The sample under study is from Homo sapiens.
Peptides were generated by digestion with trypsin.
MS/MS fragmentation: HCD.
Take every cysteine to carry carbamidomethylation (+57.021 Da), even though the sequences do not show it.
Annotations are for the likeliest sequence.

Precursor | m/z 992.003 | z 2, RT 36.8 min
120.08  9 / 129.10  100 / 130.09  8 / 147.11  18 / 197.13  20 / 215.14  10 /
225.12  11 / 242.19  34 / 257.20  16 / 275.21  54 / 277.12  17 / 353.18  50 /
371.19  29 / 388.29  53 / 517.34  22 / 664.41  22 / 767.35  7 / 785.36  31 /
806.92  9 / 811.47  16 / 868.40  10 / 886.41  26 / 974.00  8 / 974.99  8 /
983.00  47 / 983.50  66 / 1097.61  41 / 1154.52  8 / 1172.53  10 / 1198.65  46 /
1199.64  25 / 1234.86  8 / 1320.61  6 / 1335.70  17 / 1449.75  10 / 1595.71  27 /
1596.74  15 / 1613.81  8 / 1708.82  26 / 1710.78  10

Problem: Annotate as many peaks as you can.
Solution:
ion	m/z
y1 +K	147.11
y2 +K	275.21
y3 +I	388.29
y4 +E	517.34
y5 +F	664.41
y6 +F	811.47
y9 +GTQ	1097.61
y10 +T	1198.65
y11 +H	1335.70
y12 +N	1449.75
y13^2 +Y	806.92
b3 +ELQ	371.19
b6 +YNH	785.36
b7 +T	886.41
b10 +GTQ	1172.53
b13 +FFE	1595.71
y1-18	129.10
y1-17	130.09
y2-18	257.20
b2-18	225.12
b3-18	353.18
b6-18	767.35
b7-18	868.40
b10-18	1154.52
a2	215.14
parent-18^2	983.00
parent-17^2	983.50
internal IK	242.19
internal FE	277.12
immonium F	120.08

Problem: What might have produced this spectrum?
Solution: ELQYNHTGTQFFEIKK
Confidence: 99%
Other contenders: nothing close

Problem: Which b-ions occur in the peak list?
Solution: b3, b6, b7, b10 and b13.